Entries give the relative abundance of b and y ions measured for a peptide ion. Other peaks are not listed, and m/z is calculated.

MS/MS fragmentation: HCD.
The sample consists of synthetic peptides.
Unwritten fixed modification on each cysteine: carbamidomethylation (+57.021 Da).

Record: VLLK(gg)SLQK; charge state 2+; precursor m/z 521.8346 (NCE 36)
mz 147.113 abund 330 y(1); mz 213.160 abund 530 b(2); mz 275.171 abund 120 y(2); mz 388.255 abund 130 y(3); mz 415.758 abund 130 y(6)++; mz 472.300 abund 40 y(7)++; mz 475.287 abund 530 y(4); mz 717.425 abund 630 y(5); mz 830.509 abund 1000 y(6); mz 943.594 abund 250 y(7)

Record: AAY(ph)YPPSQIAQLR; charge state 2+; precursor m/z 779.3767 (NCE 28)
mz 143.081 abund 10 b(2); mz 175.119 abund 20 y(1); mz 288.203 abund 20 y(2); mz 386.111 abund 570 b(3); mz 416.262 abund 20 y(3); mz 456.767 abund 20 y(8)++; mz 487.299 abund 60 y(4); mz 505.293 abund 670 y(9)++; mz 549.174 abund 160 b(4); mz 586.825 abund 40 y(10)++;
mz 600.383 abund 30 y(5); mz 646.227 abund 30 b(5); mz 728.441 abund 20 y(6); mz 815.473 abund 20 y(7); mz 912.526 abund 260 y(8); mz 1009.579 abund 1000 y(9); mz 1172.642 abund 120 y(10); mz 1415.672 abund 20 y(11)

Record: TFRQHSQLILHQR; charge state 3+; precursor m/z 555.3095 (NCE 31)
mz 175.119 abund 200 y(1); mz 220.622 abund 67 y(3)++; mz 277.164 abund 133 y(4)++; mz 303.178 abund 133 y(2); mz 335.675 abund 200 b(5)++; mz 379.191 abund 333 b(6)++; mz 440.236 abund 533 y(3); mz 443.220 abund 933 b(7)++; mz 497.793 abund 133 y(8)++; mz 499.762 abund 867 b(8)++;
mz 533.283 abund 67 b(4); mz 553.320 abund 1000 y(4); mz 556.304 abund 267 b(9)++; mz 612.846 abund 67 b(10)++; mz 666.405 abund 667 y(5); mz 670.342 abund 333 b(5); mz 708.403 abund 133 y(11)++; mz 757.374 abund 67 b(6); mz 779.489 abund 467 y(6); mz 885.433 abund 67 b(7);
mz 907.547 abund 133 y(7); mz 994.579 abund 67 y(8); mz 998.517 abund 67 b(8)

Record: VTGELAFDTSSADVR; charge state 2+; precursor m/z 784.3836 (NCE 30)
mz 175.119 abund 100 y(1); mz 201.123 abund 150 b(2); mz 258.145 abund 40 b(3); mz 274.187 abund 440 y(2); mz 387.187 abund 210 b(4); mz 500.271 abund 70 b(5); mz 547.283 abund 70 y(5); mz 571.309 abund 60 b(6); mz 634.315 abund 110 y(6); mz 718.377 abund 40 b(7);
mz 735.363 abund 320 y(7); mz 850.390 abund 570 y(8); mz 997.458 abund 1000 y(9); mz 1068.496 abund 860 y(10); mz 1181.580 abund 330 y(11); mz 1310.622 abund 40 y(12); mz 1367.644 abund 150 y(13)

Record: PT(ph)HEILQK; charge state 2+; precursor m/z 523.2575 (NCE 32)
mz 147.113 abund 900 y(1); mz 275.171 abund 360 y(2); mz 279.074 abund 210 b(2); mz 329.633 abund 40 b(5)++; mz 384.224 abund 990 y(6)++; mz 386.175 abund 30 b(6)++; mz 388.255 abund 510 y(3); mz 501.340 abund 490 y(4); mz 545.176 abund 120 b(4); mz 630.382 abund 970 y(5);
mz 658.260 abund 230 b(5); mz 767.441 abund 1000 y(6); mz 771.344 abund 160 b(6); mz 899.402 abund 100 b(7)

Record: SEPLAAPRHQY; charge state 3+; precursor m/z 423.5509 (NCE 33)
mz 182.081 abund 60 y(1); mz 217.082 abund 290 b(2); mz 310.140 abund 30 y(2); mz 350.680 abund 100 y(5)++; mz 386.198 abund 80 y(6)++; mz 421.717 abund 130 y(7)++; mz 447.199 abund 60 y(3); mz 478.259 abund 160 y(8)++; mz 526.785 abund 110 y(9)++; mz 603.300 abund 30 y(4);
mz 700.353 abund 540 y(5); mz 771.390 abund 310 y(6); mz 842.427 abund 1000 y(7); mz 955.511 abund 340 y(8)

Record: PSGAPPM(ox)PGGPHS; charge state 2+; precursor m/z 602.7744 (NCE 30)
mz 106.050 abund 20 y(1); mz 185.092 abund 190 b(2); mz 242.114 abund 340 b(3); mz 313.151 abund 810 b(4); mz 340.162 abund 40 y(3); mz 397.183 abund 20 y(4); mz 398.176 abund 40 y(8)++; mz 410.203 abund 120 b(5); mz 446.703 abund 750 y(9)++; mz 454.204 abund 20 y(5);
mz 550.253 abund 40 b(12)++; mz 551.257 abund 330 y(6); mz 654.292 abund 90 b(7); mz 698.293 abund 20 y(7); mz 795.345 abund 210 y(8); mz 892.398 abund 1000 y(9); mz 963.435 abund 30 y(10); mz 1020.457 abund 140 y(11); mz 1107.489 abund 150 y(12)